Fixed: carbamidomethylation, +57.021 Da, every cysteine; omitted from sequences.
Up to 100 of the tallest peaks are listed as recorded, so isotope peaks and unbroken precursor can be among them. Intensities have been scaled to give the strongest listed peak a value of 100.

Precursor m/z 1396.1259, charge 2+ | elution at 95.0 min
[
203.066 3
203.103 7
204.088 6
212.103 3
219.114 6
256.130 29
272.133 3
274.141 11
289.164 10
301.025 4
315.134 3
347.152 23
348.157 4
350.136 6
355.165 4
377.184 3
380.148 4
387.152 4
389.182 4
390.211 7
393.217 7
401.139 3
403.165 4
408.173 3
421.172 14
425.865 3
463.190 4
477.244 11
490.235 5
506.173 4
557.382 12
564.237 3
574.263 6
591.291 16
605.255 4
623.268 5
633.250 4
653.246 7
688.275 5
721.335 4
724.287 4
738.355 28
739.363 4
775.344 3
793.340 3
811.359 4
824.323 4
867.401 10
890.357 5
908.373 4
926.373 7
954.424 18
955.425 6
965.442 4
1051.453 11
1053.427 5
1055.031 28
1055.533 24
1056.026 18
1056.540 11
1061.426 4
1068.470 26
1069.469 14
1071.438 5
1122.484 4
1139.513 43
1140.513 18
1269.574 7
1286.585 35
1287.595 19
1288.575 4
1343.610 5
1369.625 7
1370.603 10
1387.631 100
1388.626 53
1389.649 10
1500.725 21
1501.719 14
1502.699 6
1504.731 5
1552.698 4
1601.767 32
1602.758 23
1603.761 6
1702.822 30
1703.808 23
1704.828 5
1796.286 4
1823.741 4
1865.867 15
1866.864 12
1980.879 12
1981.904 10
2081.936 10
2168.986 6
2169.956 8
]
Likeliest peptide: TTAFSDSTDYTTITFANSEFNSTNR
Probability correct: 0.99
Elemental formula: C119H175N31O47
Precursor error: +4.1 ppm
Explained intensity: 71%
Backbone bonds with an ion: 20 of 24
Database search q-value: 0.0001
Measured neutral mass: 2790.237 Da
Annotated peaks: 203.066 = int(SD), 203.103 = b(2), 219.114 = int(AF), 256.130 = b(3)-18, 272.133 = y(2)-17, 274.141 = b(3), 289.164 = y(2), 350.136 = int(FSD), 380.148 = int(TDY), 390.211 = y(3), 421.172 = int(AFSD), 477.244 = y(4), 490.235 = b(5)-18, 574.263 = y(5)-17, 591.291 = y(5), 605.255 = b(6)-18, 623.268 = b(6), 721.335 = y(6)-17, 738.355 = y(6), 739.363 = y(6)+i, 793.340 = b(8)-18, 811.359 = b(8), 867.401 = y(7), 908.373 = b(9)-18, 926.373 = b(9), 954.424 = y(8), 955.425 = y(8)+i, 1051.453 = y(9)-17, 1068.470 = y(9), 1069.469 = y(9)+i, 1071.438 = b(10)-18, 1122.484 = y(10)-17, 1139.513 = y(10), 1140.513 = y(10)+i, 1269.574 = y(11)-17, 1286.585 = y(11), 1287.595 = y(11)+i, 1369.625 = y(12)-18, 1370.603 = y(12)-17, 1387.631 = y(12), 1388.626 = y(12)+i, 1500.725 = y(13), 1501.719 = y(13)+i, 1601.767 = y(14), 1602.758 = y(14)+i, 1603.761 = y(14)+2i, 1702.822 = y(15), 1865.867 = y(16), 1866.864 = y(16)+i, 1980.879 = y(17), 2081.936 = y(18), 2168.986 = y(19)

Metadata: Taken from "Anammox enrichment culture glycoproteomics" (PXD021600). The study covers Candidatus Kuenenia stuttgartensis and Candidatus Brocadia sapporoensis. Bead-beating lysis, TCA precipitation, reduction/alkylation, trypsin digestion, HLB desalting, optional ZIC glycopeptide enrichment or in-gel digestion; nanoLC C18 on Q Exactive Plus, DDA top10 (MS2 17K or 140K resolution). Protease: trypsin. These are HCD spectra.